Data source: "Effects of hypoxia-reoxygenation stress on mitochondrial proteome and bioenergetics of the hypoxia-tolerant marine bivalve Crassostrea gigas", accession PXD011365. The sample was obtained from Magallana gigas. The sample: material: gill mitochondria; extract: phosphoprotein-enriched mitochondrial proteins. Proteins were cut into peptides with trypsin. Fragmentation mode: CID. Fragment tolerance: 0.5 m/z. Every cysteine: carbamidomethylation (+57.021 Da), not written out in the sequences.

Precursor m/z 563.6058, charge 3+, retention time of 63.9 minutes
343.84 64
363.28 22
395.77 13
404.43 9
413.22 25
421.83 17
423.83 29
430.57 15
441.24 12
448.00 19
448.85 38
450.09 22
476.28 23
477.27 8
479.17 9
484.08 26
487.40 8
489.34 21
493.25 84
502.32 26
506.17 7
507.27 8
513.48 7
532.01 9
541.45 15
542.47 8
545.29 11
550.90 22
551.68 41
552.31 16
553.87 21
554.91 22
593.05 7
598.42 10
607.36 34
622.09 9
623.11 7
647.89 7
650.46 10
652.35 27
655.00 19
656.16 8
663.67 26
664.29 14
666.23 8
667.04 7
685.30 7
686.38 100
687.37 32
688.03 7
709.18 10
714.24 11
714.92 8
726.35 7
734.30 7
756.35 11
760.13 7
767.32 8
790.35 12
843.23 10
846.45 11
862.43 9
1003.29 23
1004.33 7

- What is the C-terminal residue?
  Arginine, i.e. R.

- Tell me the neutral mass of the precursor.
  From (m/z − 1.00728) × 3 we get 1687.796 Da.

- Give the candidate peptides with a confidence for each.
  RYDGYTSCPLITSR [0.99]

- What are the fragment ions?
  363.28	y3
476.28	y4
686.38	y6
343.84	y6²⁺
846.45	y7
423.83	y7²⁺
685.30	y12²⁺
756.35	b6
843.23	b7
1003.29	b8
502.32	b8²⁺
550.90	b9²⁺
607.36	b10²⁺
714.24	b12²⁺
493.25	b8-H2O²⁺
598.42	b10-H2O²⁺
477.27	y4 13C
687.37	y6 13C
1004.33	b8 13C

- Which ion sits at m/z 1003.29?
  Identity of m/z 1003.29: b8 - the first 8 residues (RYDGYTSC), charge 1+.

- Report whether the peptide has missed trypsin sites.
  1, namely after R1.

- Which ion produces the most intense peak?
  m/z 686.38 is y6: the last 6 residues (PLITSR), charge 1+.

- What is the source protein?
  Sulfide:quinone oxidoreductase, mitochondrial (A0A8W8P0F7), residues 365 to 378.